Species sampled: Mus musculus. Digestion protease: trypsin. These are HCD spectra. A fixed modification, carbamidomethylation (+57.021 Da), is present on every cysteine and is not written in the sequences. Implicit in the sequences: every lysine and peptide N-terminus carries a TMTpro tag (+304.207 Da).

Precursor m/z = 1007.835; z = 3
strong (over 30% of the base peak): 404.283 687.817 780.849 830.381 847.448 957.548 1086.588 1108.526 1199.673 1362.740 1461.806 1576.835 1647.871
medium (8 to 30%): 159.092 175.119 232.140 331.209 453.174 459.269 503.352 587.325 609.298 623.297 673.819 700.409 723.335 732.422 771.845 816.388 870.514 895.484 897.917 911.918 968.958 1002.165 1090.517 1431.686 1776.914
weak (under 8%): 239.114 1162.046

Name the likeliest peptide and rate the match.
VVNDDCTHEADVYIESGIIQQVGR
P(correct): 99%
Next best: none found

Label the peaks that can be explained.
m/z 175.119: y1
m/z 232.140: y2
m/z 239.114: TH internal
m/z 331.209: y3
m/z 404.283: b1
m/z 453.174: HEAD internal
m/z 459.269: y4
m/z 503.352: b2
m/z 587.325: y5
m/z 623.297: b8^2
m/z 687.817: b9^2
m/z 700.409: y6
m/z 723.335: b10^2
m/z 732.422: b4
m/z 771.845: b11-H2O^2
m/z 780.849: b11^2
m/z 830.381: b12^2
m/z 847.448: b5
m/z 870.514: y8
m/z 911.918: b13^2
m/z 957.548: y9
m/z 1002.165: precursor-NH3^3
m/z 1086.588: y10
m/z 1090.517: b7-H2O
m/z 1108.526: b7
m/z 1199.673: y11
m/z 1362.740: y12
m/z 1461.806: y13
m/z 1576.835: y14
m/z 1647.871: y15
m/z 1776.914: y16

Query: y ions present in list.
y1, y2, y3, y4, y5, y6, y8, y9, y10, y11, y12, y13, y14, y15 and y16.

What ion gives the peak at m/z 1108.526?
At m/z 1108.526: b7, corresponding to the first 7 residues (VVNDDCT), charge 1+.

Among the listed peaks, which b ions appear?
b1, b2, b4, b5, b7, b8, b9, b10, b11, b12 and b13.